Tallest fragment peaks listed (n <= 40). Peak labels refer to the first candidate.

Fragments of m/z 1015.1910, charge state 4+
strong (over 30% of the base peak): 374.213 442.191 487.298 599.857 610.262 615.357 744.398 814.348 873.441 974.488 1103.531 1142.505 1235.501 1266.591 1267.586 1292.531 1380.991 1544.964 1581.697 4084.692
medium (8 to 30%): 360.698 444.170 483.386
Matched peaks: 374.213 [y3] | 487.298 [y4] | 615.357 [y5] | 744.398 [y6] | 873.441 [y7] | 974.488 [y8] | 1103.531 [y9] | 1266.591 [y10] | 1581.697 [y13] | 442.191 [b5] | 1142.505 [b11] | 444.170 [EQGE internal] | 1267.586 [y10 13C]
First choice: SDPAAEQEASRPNTSYQDQSGEQGEEYETEEQLQAR
Chance of being right: 90%
Calculated monoisotopic mass: 4056.7329 Da | Explained intensity: 64% | Backbone bonds with an ion: 11 of 35 | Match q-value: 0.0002 | Organism: Sparus aurata | Precursor neutral mass: 4056.735 Da | Order not shown by the fragments: S1-A5, E6-R11, P12-Q23, G24-E26, Q34-R36

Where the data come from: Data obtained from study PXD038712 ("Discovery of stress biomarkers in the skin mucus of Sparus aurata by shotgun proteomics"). Biological source: Sparus aurata. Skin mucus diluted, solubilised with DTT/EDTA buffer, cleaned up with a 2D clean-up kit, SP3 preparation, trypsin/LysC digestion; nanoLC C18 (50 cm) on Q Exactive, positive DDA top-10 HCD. Sample conditions: material: skin mucus; treatment: hypoxia. The protease here was trypsin. Instrument of acquisition: Q Exactive.